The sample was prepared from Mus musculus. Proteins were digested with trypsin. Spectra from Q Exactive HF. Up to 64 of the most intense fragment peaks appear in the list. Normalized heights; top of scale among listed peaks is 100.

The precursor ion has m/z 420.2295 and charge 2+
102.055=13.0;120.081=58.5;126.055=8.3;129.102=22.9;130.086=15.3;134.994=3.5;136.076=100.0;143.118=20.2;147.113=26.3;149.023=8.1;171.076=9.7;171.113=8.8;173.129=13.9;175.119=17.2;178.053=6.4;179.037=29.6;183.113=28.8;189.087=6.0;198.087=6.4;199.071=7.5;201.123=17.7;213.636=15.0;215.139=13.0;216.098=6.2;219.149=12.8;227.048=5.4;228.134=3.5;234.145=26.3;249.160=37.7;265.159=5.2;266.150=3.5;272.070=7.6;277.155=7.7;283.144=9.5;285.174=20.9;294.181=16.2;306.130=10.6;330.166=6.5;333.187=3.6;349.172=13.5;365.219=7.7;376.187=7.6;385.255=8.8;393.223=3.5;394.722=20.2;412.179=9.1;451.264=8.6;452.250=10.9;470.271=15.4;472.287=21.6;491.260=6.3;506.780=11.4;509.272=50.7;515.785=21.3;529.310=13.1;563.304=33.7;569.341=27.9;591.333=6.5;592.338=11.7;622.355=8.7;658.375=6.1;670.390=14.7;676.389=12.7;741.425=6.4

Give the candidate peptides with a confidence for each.
YLTLDSK, near certain

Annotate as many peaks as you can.
immonium Y at 136.076 | a2 at 249.160 | y5 at 563.304 | y2 at 234.145 | y1 at 147.113 | y1-H2O at 129.102 | y1-NH3 at 130.086 | y3 at 349.172 | y6 at 676.389 | b2 at 277.155 | internal-TLD at 330.166 | y6-H2O at 658.375